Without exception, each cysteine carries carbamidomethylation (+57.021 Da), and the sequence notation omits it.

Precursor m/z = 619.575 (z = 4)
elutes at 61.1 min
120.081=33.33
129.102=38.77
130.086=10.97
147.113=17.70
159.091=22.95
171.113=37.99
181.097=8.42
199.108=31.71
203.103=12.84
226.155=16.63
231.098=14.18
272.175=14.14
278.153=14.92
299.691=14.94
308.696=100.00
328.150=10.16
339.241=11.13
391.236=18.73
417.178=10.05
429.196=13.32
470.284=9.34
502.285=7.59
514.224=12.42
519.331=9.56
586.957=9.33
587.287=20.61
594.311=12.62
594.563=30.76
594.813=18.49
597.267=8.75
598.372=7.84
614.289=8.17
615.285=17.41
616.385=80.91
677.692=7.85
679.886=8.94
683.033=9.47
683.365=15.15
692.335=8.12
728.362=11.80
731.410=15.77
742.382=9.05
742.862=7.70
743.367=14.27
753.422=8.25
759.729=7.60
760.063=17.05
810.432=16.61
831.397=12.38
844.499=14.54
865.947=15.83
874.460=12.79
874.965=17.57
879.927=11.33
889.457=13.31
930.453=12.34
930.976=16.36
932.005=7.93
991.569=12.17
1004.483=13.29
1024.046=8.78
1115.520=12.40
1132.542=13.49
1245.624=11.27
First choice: TPTEWIQDFKTHFLDPKLMK (98%)
Molecular formula: C116H175N27O31S; Explained intensity: 75%; Organism: Homo sapiens
Peak assignments: 147.113 y1 | 278.153 y2 | 391.236 y3 | 519.331 y4 | 616.385 y5 | 308.696 y5++ | 731.410 y6 | 844.499 y7 | 991.569 y8 | 502.285 y12+++ | 810.432 y13++ | 874.460 y14++ | 1024.046 y16++ | 683.033 y16+++ | 759.729 y18+++ | 594.311 y19++++ | 199.108 b2 | 429.196 b4 | 615.285 b5 | 728.362 b6 | 742.862 b12++ | 930.453 b15++ | 129.102 y1-H2O | 130.086 y1-NH3 | 865.947 y14-NH3++ | 181.097 b2-H2O | 597.267 b5-H2O | 171.113 a2 | 203.103 TE-CO internal | 226.155 PK internal | 231.098 TE internal | 328.150 PTE internal | 339.241 PKL internal | 417.178 TEW internal | 120.081 imm F | 159.091 imm W | 594.563 y19++++ isotope | 594.813 y19++++ 2nd isotope | 683.365 y16+++ isotope | 760.063 y18+++ isotope | 874.965 y14++ isotope

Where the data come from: Organism of origin: Homo sapiens. The peptides result from digestion with trypsin. Peptides were fragmented with HCD.